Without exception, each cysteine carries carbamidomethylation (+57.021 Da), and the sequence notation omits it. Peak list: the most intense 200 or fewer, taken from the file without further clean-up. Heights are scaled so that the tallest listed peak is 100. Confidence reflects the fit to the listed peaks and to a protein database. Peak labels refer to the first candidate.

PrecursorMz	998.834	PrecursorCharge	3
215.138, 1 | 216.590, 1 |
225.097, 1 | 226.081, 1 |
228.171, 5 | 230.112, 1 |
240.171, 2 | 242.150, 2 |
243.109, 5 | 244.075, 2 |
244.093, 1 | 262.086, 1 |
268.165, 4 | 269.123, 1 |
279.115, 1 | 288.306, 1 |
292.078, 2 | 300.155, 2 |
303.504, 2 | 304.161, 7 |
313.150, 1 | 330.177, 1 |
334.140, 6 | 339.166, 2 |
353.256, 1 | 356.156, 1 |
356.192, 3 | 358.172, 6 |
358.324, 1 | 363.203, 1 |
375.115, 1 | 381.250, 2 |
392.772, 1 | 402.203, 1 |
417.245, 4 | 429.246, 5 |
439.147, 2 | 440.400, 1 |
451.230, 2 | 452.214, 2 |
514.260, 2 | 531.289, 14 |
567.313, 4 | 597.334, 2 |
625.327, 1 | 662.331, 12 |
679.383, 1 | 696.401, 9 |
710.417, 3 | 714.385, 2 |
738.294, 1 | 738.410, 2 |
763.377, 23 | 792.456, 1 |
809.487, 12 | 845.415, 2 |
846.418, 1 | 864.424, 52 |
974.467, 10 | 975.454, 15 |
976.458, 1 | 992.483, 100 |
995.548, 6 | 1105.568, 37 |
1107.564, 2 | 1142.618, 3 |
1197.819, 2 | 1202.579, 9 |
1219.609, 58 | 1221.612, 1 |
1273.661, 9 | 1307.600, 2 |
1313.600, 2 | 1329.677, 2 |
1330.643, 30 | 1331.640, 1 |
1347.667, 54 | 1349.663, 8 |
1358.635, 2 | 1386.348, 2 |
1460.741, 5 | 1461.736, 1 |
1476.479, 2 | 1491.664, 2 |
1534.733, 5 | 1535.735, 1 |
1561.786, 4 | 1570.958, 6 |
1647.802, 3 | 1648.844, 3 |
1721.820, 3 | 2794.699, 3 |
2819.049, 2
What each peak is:
mz,ion
304.161,y2+
417.245,y3+
531.289,y4+
662.331,y5+
763.377,y6+
864.424,y7+
992.483,y8+
1105.568,y9+
1219.609,y10+
1347.667,y11+
1460.741,y12+
1561.786,y13+
1721.820,y14+
228.171,b2+
429.246,b4+
696.401,b7+
809.487,b8+
995.548,b10+
1142.618,b11+
1273.661,b12+
1534.733,b14+
514.260,y4-NH3+
974.467,y8-H2O+
975.454,y8-NH3+
1202.579,y10-NH3+
1330.643,y11-NH3+
679.383,b7-NH3+
792.456,b8-NH3+
1107.564,b20-H2O++
215.138,internal TI
230.112,internal QT
242.150,internal IQ
243.109,internal QN
244.075,internal CT-H2O
262.086,internal CT
268.165,internal PGI
279.115,internal FM
292.078,internal MC
300.155,internal IGE
330.177,internal KNS
334.140,internal GEF
356.156,internal NSPG
356.192,internal IQN
381.250,internal PGII
439.147,internal FMC
567.313,internal PGIIGE
976.458,y8-NH3+ 13C
1331.640,y11-NH3+ 13C
1461.736,y12+ 13C
1535.735,b14+ 13C
Candidate peptides: {"VKNSPGIIGEFMCTIQNIQTTMNIER": "99%"}
Modified residues: only the fixed ones | Molecular formula: C127H212N36O41S3 | Calculated mass: 2993.4773 Da | Explained intensity: 86% | Bond coverage: 19 of 25 | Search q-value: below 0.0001 | Residues the ladder does not order: V1-K2, N3-S4, P5-I7, G9-E10, E25-R26

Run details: The sample derives from Schistosoma mansoni. Experimental condition: material: esophageal fragment; time: adult, 45 days after mouse infection. The sample was digested using trypsin.